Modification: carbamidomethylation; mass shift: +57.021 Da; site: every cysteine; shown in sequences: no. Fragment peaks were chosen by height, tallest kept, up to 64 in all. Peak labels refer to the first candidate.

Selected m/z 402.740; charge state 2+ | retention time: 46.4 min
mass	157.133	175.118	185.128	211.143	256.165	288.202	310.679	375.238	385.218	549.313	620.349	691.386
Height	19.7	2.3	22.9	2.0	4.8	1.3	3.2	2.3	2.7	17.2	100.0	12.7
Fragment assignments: y1 +R (175.118) | y2 +I (288.202) | y4 +FN (549.313) | y5 +A (620.349) | y5^2 (310.679) | y6 +A (691.386) | b2 +IA (185.128) | b3 +A (256.165) | b4-18 (385.218) | a2 (157.133)
Peptide matches:
- IAAFNIR - 99%
Monoisotopic mass: 803.4654 Da
Backbone bonds with an ion: 5 of 6
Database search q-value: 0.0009
Observed mass: 803.465 Da
Order not shown by the fragments: F4-N5

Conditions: Taxonomy: Mus musculus. Proteolysis: trypsin. Run on LTQ Orbitrap, fragmented with CID.